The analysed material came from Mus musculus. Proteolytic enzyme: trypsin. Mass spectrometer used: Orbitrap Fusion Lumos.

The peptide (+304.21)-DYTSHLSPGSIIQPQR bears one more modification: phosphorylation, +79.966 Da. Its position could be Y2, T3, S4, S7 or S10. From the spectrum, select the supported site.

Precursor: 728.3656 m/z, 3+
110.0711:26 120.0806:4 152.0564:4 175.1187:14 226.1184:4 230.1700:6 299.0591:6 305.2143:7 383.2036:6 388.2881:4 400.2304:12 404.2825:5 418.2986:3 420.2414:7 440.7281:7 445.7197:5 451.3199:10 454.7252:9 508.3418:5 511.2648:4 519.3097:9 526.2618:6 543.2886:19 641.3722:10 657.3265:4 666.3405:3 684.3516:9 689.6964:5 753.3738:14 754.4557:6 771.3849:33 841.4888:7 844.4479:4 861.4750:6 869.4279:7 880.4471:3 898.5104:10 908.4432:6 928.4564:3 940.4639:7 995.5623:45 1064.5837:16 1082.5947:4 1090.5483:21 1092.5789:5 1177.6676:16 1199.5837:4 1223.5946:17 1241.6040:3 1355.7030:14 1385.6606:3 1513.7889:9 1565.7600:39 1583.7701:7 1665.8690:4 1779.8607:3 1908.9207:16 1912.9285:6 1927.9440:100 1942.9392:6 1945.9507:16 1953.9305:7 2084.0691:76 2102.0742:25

The ions b5^2 at 454.7252, b4 at 771.3849 and b5 at 908.4432 fit S7 and not S4. y7 at 841.4888, y8 at 898.5104 and y9 at 995.5623 will fit S7 but will not fit S10. Putting the modification on S7 matches b5^2 at 454.7252, b3 at 684.3516 and b4 at 771.3849; putting it on T3 does not. Localized to S7: (+304.21)-DYTSHLS(+79.97)PGSIIQPQR.

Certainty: 99%
Ion assignments: 110.07 is Imm-H, 175.12 is y1, 305.21 is whole tag, 383.20 is y3-17, 400.23 is y3, 420.24 is b1, 445.72 is b5-18^2, 454.73 is b5^2, 511.26 is b6^2, 641.37 is y5, 666.34 is b3-18, 684.35 is b3, 753.37 is b4-18, 754.46 is y6, 771.38 is b4, 841.49 is y7, 880.45 is a5, 898.51 is y8, 908.44 is b5, 995.56 is y9, 1064.58 is y10-98, 1090.55 is b7-98, 1177.67 is y11-98, 1583.77 is y14-17, 1665.87 is y15-98